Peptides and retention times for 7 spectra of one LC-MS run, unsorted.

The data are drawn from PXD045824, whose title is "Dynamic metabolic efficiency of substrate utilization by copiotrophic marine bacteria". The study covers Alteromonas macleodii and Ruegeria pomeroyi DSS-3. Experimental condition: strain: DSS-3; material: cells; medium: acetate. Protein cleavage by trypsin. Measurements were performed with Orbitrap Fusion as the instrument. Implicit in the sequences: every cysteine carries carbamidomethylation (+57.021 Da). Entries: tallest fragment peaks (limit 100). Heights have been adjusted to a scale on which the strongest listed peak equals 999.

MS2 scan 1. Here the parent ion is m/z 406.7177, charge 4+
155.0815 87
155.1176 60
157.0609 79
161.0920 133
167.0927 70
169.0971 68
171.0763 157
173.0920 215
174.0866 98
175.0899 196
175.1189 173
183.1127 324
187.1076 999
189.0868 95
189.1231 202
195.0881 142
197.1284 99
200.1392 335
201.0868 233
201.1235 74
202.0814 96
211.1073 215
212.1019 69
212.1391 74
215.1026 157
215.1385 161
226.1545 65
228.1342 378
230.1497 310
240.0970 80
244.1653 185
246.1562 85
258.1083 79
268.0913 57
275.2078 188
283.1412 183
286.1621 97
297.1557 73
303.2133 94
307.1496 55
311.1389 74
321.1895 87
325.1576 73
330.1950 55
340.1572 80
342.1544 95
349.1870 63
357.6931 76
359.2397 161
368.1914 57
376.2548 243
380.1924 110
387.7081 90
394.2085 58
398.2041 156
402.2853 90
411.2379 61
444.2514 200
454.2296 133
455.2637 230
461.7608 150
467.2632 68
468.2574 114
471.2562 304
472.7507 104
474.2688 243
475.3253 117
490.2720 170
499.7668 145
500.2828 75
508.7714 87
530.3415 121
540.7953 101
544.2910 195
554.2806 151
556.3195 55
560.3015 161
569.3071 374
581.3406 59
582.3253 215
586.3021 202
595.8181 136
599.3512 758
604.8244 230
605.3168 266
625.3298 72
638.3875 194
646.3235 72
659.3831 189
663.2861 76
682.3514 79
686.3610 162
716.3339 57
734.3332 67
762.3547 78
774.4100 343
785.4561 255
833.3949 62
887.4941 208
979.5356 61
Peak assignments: y2 (275.2078), y3 (376.2548), y4 (475.3253), y5 (638.3875), y6 (785.4561), y7 2+ (461.7608), y8 (979.5356), y8 2+ (490.2720), y9 2+ (540.7953), y10 2+ (569.3071), y11 2+ (604.8244), b2 (228.1342), y10-H2O 2+ (560.3015), y11-H2O 2+ (595.8181), b2-NH3 (211.1073), b3-H2O (297.1557), b4-H2O (398.2041), a2 (200.1392), internal GHF (342.1544)
Peptide matches: {"LNSTAGTGHFYVTKK": "99%"}
Likely interfering peptide: DVKPGQGL, 2+, precursor 407.23. Ions: y2 (189.1231), b2 (215.1026), y5 (471.2562), y6 (599.3512), b6 (625.3298), b7 (682.3514)
tR = 46.6 min

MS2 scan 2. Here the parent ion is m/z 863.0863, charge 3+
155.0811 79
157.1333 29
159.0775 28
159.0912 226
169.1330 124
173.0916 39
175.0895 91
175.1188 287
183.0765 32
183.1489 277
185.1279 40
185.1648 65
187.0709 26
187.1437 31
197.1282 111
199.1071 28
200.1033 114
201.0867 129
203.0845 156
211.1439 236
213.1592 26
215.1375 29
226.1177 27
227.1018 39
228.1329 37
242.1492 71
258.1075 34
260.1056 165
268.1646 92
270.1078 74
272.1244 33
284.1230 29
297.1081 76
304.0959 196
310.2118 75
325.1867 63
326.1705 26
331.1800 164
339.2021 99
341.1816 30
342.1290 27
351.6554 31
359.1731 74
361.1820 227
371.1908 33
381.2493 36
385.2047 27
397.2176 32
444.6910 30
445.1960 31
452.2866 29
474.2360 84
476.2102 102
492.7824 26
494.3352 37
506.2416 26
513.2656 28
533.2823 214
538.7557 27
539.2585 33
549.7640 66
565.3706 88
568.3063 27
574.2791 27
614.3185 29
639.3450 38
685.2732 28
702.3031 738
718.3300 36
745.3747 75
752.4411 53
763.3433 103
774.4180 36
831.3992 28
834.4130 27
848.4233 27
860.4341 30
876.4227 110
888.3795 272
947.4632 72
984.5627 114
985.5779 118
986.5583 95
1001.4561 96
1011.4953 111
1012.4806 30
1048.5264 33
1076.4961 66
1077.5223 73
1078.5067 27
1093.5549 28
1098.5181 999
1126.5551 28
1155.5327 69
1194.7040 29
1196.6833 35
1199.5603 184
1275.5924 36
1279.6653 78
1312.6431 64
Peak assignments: y1 (175.1188), y3 (361.1820), y4 (476.2102), y6 (702.3031), y6 2+ (351.6554), y7 (888.3795), y7 2+ (444.6910), y8 (1001.4561), y9 (1098.5181), y9 2+ (549.7640), y10 (1199.5603), y11 (1312.6431), b2 (203.0845), b3 (260.1056), b4 (359.1731), b5 (506.2416), b8 (763.3433), b9 (876.4227), b10 (947.4632), b11 (1076.4961), b13 (1275.5924), y6-NH3 (685.2732), a2 (175.0895), a4 (331.1800), internal AL-CO (157.1333), internal DA-CO (159.0775), internal AE-CO (173.0916), internal AE-H2O (183.0765), internal PL-CO (183.1489), internal AL (185.1279), internal DA (187.0709), internal LT-CO (187.1437), internal LT-H2O (197.1282), internal TP (199.1071), internal AQ (200.1033), internal AE (201.0867), internal PL (211.1439), internal LT (215.1375), internal PE (227.1018), internal AGV (228.1329), internal QL (242.1492), internal DAA (258.1075), internal AEA (272.1244), internal PED (342.1290), internal DAAL (371.1908), internal ALAE (385.2047), imm(W) (159.0912), y7 2+ iso1 (445.1960)
Peptide matches: {"MAGVFDAALAEAQLTPLWPEDADR": "99%"}
tR = 138.2 min

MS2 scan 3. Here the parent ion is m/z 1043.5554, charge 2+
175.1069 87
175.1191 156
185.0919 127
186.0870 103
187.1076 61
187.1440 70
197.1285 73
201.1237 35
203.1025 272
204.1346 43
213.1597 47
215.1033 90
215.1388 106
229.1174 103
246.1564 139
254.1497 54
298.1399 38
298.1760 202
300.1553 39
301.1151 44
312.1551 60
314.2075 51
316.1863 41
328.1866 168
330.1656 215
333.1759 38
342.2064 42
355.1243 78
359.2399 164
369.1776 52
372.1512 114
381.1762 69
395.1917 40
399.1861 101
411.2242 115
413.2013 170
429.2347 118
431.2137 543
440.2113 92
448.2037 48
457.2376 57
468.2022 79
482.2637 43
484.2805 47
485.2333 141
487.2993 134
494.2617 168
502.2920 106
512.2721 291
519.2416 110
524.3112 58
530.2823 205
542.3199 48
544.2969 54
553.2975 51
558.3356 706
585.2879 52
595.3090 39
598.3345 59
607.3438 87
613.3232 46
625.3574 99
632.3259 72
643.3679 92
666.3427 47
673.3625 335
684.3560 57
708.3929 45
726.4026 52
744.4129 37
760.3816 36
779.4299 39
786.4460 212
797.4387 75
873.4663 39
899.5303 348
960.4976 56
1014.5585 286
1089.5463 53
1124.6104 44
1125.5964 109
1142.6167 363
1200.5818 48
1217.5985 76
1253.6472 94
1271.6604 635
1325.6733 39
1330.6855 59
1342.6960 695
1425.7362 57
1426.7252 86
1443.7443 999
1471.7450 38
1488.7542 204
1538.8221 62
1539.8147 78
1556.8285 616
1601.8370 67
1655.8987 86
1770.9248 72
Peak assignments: y1 (175.1191), y2 (246.1564), y3 (359.2399), y4 (487.2993), y5 (558.3356), y6 (673.3625), y7 (786.4460), y8 (899.5303), y9 (1014.5585), y10 (1142.6167), y11 (1271.6604), y12 (1342.6960), y13 (1443.7443), y14 (1556.8285), y15 (1655.8987), y16 (1770.9248), b2 (203.1025), b3 (316.1863), b4 (431.2137), b5 (530.2823), b6 (643.3679), b7 (744.4129), y10-H2O (1124.6104), y10-NH3 (1125.5964), y11-H2O (1253.6472), y12-NH3 (1325.6733), y13-H2O (1425.7362), y13-NH3 (1426.7252), y14-H2O (1538.8221), y14-NH3 (1539.8147), b2-H2O (185.0919), b3-H2O (298.1760), b4-H2O (413.2013), b5-H2O (512.2721), b6-H2O (625.3574), b7-H2O (726.4026), b8-H2O (797.4387), a2 (175.1069), internal DV-CO (187.1076), internal TL-CO (187.1440), internal TL-H2O (197.1285), internal LD-CO (201.1237), internal VL (213.1597), internal DV (215.1033), internal TL (215.1388), internal LD (229.1174), internal LDA (300.1553), internal TLD-H2O (312.1551), internal VLT (314.2075), internal LDV (328.1866), internal TLD (330.1656), internal TLDV (429.2347)
Peptide matches: {"TTLDVLTAEQDLLDAQLAR": "99%"}
Likely interfering peptide: ANADLIGTIQESLQIADEGK, 2+, precursor 1043.54. Ions: b2 (186.0870), y2 (204.1346), y3 (333.1759), b4 (372.1512), y4 (448.2037), b5 (485.2333), y5 (519.2416), y6 (632.3259), y7 (760.3816), y8 (873.4663), y9 (960.4976), y10 (1089.5463), y11 (1217.5985), y12 (1330.6855), y14 (1488.7542), y15 (1601.8370)
tR = 130.6 min

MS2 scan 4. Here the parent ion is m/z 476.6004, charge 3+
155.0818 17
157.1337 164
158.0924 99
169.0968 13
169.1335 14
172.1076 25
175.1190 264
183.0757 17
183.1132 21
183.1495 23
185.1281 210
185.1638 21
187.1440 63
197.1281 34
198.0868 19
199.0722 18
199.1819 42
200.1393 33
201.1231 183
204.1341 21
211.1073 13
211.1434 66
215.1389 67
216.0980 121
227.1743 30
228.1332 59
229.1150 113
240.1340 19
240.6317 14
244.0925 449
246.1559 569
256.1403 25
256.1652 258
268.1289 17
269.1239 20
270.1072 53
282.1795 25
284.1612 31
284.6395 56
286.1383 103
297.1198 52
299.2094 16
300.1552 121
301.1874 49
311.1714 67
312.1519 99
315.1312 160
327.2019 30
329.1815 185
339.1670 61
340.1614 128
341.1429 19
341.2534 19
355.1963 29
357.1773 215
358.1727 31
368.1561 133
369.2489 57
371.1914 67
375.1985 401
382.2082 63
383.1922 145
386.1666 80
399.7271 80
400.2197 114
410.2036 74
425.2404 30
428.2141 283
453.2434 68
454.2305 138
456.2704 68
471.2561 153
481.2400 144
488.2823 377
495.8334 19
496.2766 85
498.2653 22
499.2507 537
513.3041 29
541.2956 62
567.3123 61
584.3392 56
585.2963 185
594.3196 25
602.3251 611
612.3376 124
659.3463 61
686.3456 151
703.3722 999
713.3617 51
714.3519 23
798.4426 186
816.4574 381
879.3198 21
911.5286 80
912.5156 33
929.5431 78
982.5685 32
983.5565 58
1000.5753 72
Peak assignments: y1 (175.1190), y2 (246.1559), y3 (375.1985), y4 (488.2823), y5 (602.3251), y6 (703.3722), y7 (816.4574), y8 (929.5431), y9 (1000.5753), b3 (244.0925), b4 (357.1773), b5 (428.2141), b6 (499.2507), b7 (612.3376), y1-NH3 (158.0924), y3-NH3 (358.1727), y4-NH3 (471.2561), y5-NH3 (585.2963), y6-NH3 (686.3456), y7-H2O (798.4426), y7-H2O 2+ (399.7271), y7-NH3 2+ (400.2197), y8-H2O (911.5286), y8-NH3 (912.5156), y8-H2O 2+ (456.2704), y9-H2O (982.5685), y9-NH3 (983.5565), y11-NH3 2+ (584.3392), b4-H2O (339.1670), b5-H2O (410.2036), b6-H2O (481.2400), b7-H2O (594.3196), a3 (216.0980), a4 (329.1815), internal LA-CO (157.1337), internal LA (185.1281), internal LT-CO (187.1440), internal LT-H2O (197.1281), internal IL-CO (199.1819), internal NL-CO (200.1393), internal LT (215.1389), internal IL (227.1743), internal NL (228.1332), internal LAA (256.1652), internal GDL (286.1383), internal DLA (300.1552), internal LAAI (369.2489), internal DLAA (371.1914)
Peptide matches: {"AGDLAAILTNLEAR": "99%"}
tR = 125.3 min

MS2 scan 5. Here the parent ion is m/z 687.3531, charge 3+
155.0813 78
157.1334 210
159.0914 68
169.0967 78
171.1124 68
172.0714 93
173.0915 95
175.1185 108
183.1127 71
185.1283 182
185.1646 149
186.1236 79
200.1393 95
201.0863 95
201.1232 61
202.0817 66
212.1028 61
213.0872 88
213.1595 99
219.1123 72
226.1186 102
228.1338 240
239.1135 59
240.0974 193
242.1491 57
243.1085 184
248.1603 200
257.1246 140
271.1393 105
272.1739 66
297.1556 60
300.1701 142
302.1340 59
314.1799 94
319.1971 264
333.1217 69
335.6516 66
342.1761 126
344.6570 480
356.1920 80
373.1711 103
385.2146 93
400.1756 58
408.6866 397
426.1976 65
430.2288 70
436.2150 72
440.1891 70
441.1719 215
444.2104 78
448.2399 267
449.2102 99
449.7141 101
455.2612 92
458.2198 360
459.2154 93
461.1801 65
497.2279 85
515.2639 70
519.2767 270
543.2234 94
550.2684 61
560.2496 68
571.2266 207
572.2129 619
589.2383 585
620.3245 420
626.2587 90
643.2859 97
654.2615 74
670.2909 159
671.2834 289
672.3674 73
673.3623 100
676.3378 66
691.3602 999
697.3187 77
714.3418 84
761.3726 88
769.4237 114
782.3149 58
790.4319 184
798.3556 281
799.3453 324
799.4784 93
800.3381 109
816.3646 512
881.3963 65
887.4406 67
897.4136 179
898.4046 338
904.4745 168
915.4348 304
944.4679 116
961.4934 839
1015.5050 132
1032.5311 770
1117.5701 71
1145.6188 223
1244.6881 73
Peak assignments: y2 (248.1603), y3 (319.1971), y4 (448.2399), y5 (519.2767), y6 (620.3245), y7 (691.3602), y8 (790.4319), y9 (904.4745), y10 (961.4934), y11 (1032.5311), y12 (1145.6188), y13 (1244.6881), b2 (257.1246), b5 (589.2383), b7 (816.3646), b8 (915.4348), y4-H2O (430.2288), y9-NH3 (887.4406), y10-NH3 (944.4679), y11-NH3 (1015.5050), b2-H2O (239.1135), b2-NH3 (240.0974), b4-H2O (440.1891), b4-NH3 (441.1719), b5-H2O (571.2266), b5-NH3 (572.2129), b6-H2O (670.2909), b6-NH3 (671.2834), b7-H2O (798.3556), b7-NH3 (799.3453), b8-NH3 (898.4046), internal AT-H2O (155.0813), internal IA-CO (157.1334), internal VA (171.1124), internal GN (172.0714), internal AT (173.0915), internal IA (185.1283), internal VI-CO (185.1646), internal VQ-CO (200.1393), internal AE (201.0863), internal SN (202.0817), internal VI (213.1595), internal VQ (228.1338), internal IAG (242.1491), internal AGN (243.1085), internal GNV (271.1393), internal TAE (302.1340), internal SNM (333.1217), internal AGNV (342.1761), internal IAGN (356.1920), internal ATAE (373.1711), internal QSNM (461.1801)
Peptide matches: {"QQSNMVQVIAGNVATAEATK": "99%"}
tR = 109.6 min

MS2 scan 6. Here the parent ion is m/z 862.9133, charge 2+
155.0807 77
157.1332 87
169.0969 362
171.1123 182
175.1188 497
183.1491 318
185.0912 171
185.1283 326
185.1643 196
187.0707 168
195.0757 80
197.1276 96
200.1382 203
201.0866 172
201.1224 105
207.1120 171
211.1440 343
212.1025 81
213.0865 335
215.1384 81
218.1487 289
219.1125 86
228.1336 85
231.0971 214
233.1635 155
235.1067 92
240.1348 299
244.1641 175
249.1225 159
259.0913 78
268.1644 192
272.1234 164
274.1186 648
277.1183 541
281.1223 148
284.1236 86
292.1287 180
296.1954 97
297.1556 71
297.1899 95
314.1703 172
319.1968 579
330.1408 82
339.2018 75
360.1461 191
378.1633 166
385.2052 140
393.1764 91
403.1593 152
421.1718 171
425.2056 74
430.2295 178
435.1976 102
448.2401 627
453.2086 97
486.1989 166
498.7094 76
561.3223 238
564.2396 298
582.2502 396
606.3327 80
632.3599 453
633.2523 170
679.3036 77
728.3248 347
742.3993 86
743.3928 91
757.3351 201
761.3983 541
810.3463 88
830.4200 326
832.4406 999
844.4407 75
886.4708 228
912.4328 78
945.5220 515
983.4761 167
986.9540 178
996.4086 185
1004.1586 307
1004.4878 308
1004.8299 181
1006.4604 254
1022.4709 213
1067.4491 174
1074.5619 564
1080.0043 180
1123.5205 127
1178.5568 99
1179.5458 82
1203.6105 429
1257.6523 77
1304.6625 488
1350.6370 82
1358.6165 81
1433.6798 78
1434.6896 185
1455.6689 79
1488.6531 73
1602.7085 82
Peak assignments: y2 (218.1487), y3 (319.1968), y4 (448.2401), y5 (561.3223), y6 (632.3599), y7 (761.3983), y8 (832.4406), y9 (945.5220), y10 (1074.5619), y11 (1203.6105), y12 (1304.6625), y13 (1433.6798), b3 (292.1287), b4 (421.1718), y2-H2O (200.1382), y2-NH3 (201.1224), y4-H2O (430.2295), y7-H2O (743.3928), b3-H2O (274.1186), b4-H2O (403.1593), b6-H2O (633.2523), a4 (393.1764), internal AEA (272.1234), internal ELA (314.1703), internal FET (378.1633), internal LAEA (385.2052)
Peptide matches: {"GSFETEELAEAIETAK": "99%"}
tR = 109.3 min

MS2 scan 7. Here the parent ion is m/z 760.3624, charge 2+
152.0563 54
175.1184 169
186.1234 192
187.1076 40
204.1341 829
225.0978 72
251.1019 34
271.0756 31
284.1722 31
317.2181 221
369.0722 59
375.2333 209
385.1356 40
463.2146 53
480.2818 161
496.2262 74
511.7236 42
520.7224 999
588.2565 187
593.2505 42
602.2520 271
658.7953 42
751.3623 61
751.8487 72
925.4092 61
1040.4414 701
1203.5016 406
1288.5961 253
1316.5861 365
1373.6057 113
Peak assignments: y2 (204.1341), y3 (317.2181), y4 (480.2818), b2 (225.0978), b4 (496.2262), b8 (925.4092), b9 (1040.4414), b9 2+ (520.7224), b10 (1203.5016), b10 2+ (602.2520), b11 (1316.5861), b11 2+ (658.7953), b12 (1373.6057), y2-H2O (186.1234), y2-NH3 (187.1076), b10-H2O 2+ (593.2505), a11 (1288.5961), p-NH3 2+ (751.8487)
Peptide matches: {"SHRDQATEDYIGK": "99%"}
tR = 38.0 min